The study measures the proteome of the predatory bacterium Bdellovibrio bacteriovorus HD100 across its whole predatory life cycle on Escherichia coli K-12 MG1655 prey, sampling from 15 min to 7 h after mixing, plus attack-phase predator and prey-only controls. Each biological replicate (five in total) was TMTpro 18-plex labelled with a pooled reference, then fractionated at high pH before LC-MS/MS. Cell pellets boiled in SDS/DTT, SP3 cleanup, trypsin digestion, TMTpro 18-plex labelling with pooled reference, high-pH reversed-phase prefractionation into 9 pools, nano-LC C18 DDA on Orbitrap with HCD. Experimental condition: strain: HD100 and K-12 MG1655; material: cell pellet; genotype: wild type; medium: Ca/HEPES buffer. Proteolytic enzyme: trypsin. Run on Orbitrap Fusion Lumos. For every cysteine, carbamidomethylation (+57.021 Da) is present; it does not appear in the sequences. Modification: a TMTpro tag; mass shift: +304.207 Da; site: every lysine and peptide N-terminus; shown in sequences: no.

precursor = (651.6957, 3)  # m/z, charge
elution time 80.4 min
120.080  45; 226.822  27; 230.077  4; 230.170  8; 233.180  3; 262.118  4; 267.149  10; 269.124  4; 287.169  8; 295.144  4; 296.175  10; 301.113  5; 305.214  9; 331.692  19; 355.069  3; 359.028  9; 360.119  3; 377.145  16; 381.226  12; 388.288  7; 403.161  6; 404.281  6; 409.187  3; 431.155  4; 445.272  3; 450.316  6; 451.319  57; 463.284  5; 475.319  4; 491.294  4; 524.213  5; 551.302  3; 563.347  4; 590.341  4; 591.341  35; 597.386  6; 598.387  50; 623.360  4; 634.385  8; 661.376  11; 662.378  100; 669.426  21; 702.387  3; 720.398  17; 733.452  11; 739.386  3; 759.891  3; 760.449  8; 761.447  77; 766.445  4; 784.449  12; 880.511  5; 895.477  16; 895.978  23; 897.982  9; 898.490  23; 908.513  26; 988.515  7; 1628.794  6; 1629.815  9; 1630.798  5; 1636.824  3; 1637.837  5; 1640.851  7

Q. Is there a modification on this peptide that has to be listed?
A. No reportable modification.

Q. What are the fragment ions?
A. y1 at 451.319 | y2 at 598.387 | y3 at 669.426 | y4 at 784.449 | y5 at 898.490 | b2 at 463.284 | b3 at 591.341 | b4 at 662.378 | b5 at 761.447 | b6 at 908.513 | y4-H2O at 766.445 | b2-H2O at 445.272 | a3 at 563.347 | a4 at 634.385 | a5 at 733.452 | internal-ND at 230.077 | internal-FN at 262.118 | internal-FF-CO at 267.149 | internal-FF at 295.144 | internal-NDA at 301.113 | internal-FND at 377.145 | internal-FFN at 409.187 | internal-FFND at 524.213 | F immonium at 120.080 | cleaved tag at 305.214

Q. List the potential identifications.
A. GTQAVFFNDAFK 99%

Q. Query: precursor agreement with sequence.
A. m/z calculated: 651.6957. Resulting error: 0.0 ppm.

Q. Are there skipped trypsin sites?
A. Missed sites: 0.

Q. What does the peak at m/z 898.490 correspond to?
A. m/z: 898.490 | Ion: y5 | Description: the last 5 residues (NDAFK), charge 1+

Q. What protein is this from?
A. uroporphyrinogen decarboxylase (hemE, Q6MHT6), residues 234 to 245.